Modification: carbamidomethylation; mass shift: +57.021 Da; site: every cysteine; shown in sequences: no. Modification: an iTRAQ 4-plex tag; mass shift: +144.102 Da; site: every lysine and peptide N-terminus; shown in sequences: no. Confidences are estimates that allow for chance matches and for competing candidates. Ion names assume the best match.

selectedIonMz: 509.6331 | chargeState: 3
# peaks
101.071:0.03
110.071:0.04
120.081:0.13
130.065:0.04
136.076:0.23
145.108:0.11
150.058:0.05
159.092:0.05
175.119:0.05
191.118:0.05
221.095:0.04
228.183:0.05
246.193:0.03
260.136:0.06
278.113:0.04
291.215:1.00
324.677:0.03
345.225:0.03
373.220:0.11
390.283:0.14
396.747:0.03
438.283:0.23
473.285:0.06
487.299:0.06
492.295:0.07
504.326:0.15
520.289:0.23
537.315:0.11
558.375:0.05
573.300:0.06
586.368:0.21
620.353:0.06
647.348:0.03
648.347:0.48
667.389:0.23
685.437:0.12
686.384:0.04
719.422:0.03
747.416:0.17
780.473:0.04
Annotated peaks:
imm. Q	101.071
imm. F	120.081
imm. Y	136.076
whole tag	145.108
b1	260.136
int YN	278.113
y1	291.215
a2	345.225
b2	373.220
y2	390.283
y3-17	487.299
a3	492.295
y3	504.326
b3	520.289
a4	620.353
b4	648.347
y4	667.389
a5	719.422
b5	747.416
y5	780.473
Assignment: DLFQVIYNVK
Est. probability: 0.99
Next best: none
Elemental formula: C67[13C]6H115N15[15N]2O18
Theoretical neutral mass: 1525.8748 Da
Mass error: +1.7 ppm
Bond coverage: 9 of 9
From protein: Disabled homolog 2 (Dab2, P98078)
Neutral mass: 1525.877 Da
Order not shown by the fragments: none

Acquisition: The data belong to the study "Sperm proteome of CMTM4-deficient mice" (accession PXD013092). The sample material stems from Mus musculus. The sample: material: sperm; itraq mix: Cmtm4 knockout and wild type. Digestion: trypsin. For these measurements the instrument was Q Exactive.